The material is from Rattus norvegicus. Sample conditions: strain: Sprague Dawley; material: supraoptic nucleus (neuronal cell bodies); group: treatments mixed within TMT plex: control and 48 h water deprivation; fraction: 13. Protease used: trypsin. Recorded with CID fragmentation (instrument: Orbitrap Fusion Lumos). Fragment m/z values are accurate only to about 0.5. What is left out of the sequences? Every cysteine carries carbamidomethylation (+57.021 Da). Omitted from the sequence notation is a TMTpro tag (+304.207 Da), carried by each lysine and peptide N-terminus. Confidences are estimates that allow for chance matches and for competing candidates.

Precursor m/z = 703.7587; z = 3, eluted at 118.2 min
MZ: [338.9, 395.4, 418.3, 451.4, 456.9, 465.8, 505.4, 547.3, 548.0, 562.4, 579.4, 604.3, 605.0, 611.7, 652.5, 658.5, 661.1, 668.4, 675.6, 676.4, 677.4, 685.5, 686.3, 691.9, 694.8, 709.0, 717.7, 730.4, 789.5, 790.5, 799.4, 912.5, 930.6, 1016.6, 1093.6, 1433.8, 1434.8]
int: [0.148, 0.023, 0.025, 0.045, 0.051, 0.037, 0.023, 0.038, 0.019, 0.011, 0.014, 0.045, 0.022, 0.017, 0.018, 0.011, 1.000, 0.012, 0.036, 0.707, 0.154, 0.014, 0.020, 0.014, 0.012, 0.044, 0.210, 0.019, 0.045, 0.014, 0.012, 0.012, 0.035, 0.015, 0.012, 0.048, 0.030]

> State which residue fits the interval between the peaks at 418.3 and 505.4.
Gap 87.1: serine (S), residue mass 87.0.

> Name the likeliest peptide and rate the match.
- LSPQSIYNLLPQK (0.99)

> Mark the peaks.
451.4 y1, 579.4 y2, 676.4 y3, 338.9 y3^2+, 789.5 y4, 395.4 y4^2+, 418.3 b1, 505.4 b2, 730.4 b4, 930.6 b6, 465.8 b6^2+, 1093.6 b7, 547.3 b7^2+, 604.3 b8^2+, 661.1 b9^2+, 1433.8 b10, 717.7 b10^2+, 456.9 b6-18^2+, 677.4 y3 isotope, 790.5 y4 isotope, 1434.8 b10 isotope